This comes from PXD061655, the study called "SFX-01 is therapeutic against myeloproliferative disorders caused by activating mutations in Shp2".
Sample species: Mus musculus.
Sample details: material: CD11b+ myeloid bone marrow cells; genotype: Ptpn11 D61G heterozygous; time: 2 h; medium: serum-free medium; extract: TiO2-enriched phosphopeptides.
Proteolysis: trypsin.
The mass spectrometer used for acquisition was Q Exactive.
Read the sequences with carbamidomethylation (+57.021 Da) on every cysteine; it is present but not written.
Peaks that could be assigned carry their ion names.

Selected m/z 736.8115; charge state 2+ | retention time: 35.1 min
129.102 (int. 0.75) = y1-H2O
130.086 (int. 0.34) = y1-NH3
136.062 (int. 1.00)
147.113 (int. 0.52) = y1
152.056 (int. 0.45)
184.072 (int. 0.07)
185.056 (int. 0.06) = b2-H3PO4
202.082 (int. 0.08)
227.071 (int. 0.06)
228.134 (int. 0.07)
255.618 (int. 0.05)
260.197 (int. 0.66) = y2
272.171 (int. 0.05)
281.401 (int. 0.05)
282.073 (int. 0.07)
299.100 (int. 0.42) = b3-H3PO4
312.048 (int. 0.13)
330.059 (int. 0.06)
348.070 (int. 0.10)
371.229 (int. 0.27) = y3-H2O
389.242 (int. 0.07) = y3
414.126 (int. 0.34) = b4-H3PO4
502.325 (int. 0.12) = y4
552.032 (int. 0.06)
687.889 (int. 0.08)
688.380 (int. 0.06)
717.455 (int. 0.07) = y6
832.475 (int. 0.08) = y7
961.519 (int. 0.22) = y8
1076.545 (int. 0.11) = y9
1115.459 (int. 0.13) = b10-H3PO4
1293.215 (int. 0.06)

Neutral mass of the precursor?
The m/z less the proton mass (1.00728), all multiplied by 2, is 1471.608 Da.

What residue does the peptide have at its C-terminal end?
K, lysine.

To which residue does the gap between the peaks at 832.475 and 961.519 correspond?
Observed 129.044, residue mass 129.043, matched to glutamate (E).

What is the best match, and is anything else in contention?
S(+79.97)DNDEDSKIELK
Match confidence: 99%

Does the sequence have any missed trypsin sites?
1 in total, after K8.